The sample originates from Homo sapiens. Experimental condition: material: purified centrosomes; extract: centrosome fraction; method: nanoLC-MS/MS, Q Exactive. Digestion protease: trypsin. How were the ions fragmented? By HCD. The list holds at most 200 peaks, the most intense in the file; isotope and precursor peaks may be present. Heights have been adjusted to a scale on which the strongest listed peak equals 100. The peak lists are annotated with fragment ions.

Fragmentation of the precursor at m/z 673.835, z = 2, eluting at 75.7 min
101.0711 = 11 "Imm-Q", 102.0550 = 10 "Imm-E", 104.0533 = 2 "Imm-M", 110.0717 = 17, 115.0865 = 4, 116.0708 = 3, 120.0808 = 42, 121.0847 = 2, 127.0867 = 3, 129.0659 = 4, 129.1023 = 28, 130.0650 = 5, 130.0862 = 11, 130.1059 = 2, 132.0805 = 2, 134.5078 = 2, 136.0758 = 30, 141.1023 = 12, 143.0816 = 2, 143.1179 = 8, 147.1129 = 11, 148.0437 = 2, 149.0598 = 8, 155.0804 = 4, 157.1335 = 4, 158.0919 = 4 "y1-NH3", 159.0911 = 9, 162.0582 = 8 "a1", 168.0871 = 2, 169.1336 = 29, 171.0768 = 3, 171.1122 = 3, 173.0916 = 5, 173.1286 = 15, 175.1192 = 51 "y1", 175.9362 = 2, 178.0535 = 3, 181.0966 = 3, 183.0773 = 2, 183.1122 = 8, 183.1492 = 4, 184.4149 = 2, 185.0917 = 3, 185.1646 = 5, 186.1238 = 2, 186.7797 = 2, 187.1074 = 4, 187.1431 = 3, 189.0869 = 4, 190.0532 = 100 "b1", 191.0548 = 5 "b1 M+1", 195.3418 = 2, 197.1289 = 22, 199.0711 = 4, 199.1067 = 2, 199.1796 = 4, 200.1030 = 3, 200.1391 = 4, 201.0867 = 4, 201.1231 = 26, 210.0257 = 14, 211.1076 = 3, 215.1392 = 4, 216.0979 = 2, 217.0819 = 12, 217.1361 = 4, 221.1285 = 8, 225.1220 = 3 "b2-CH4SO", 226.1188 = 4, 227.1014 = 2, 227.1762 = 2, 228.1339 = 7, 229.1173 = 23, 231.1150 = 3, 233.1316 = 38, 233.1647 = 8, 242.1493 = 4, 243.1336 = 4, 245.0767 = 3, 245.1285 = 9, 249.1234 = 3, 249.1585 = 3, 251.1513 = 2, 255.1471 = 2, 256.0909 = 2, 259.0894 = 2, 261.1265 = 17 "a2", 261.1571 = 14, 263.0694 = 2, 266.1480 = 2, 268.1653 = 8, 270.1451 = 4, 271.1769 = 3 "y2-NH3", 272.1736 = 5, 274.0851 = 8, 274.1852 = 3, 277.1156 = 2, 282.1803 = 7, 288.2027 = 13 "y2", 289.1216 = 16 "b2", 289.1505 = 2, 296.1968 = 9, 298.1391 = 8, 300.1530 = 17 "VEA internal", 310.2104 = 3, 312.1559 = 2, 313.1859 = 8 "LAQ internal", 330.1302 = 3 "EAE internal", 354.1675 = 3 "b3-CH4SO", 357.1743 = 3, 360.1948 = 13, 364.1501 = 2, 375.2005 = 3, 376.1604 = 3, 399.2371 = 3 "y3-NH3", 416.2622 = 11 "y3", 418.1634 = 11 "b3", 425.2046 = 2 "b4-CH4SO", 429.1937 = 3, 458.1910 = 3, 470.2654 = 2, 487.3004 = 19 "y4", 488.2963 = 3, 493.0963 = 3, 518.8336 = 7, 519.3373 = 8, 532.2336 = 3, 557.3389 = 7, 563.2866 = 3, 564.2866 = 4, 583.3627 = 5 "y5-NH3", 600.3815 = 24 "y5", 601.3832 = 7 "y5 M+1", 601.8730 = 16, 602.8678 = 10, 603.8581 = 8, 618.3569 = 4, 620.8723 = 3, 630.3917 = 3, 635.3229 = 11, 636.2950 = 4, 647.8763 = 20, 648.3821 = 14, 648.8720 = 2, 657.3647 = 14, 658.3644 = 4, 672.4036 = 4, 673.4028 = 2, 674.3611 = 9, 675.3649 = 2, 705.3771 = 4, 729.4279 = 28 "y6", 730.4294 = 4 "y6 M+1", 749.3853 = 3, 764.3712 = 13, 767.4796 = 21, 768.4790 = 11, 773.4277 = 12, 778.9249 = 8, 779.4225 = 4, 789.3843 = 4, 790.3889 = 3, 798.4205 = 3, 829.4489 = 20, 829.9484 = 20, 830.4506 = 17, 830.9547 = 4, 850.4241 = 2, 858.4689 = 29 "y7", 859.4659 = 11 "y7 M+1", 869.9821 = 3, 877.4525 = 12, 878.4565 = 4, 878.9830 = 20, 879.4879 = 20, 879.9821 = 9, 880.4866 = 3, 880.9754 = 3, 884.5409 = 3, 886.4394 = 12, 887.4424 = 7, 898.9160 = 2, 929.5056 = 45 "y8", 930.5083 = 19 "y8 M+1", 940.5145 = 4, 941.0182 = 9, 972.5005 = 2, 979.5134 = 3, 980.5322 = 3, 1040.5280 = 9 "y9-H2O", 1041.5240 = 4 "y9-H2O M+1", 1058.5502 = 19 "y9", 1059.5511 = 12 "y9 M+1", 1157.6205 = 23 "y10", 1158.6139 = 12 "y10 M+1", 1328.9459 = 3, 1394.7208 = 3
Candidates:
1. [Acetyl]-M[Oxidation]VEAEELAQLR, 99%
PTMs: acetylation on the N-terminus and oxidation on M1
Elemental formula: C56H95N15O21S
Share of listed intensity explained: 34%
Bonds covered: 10 of 10
Organism: Homo sapiens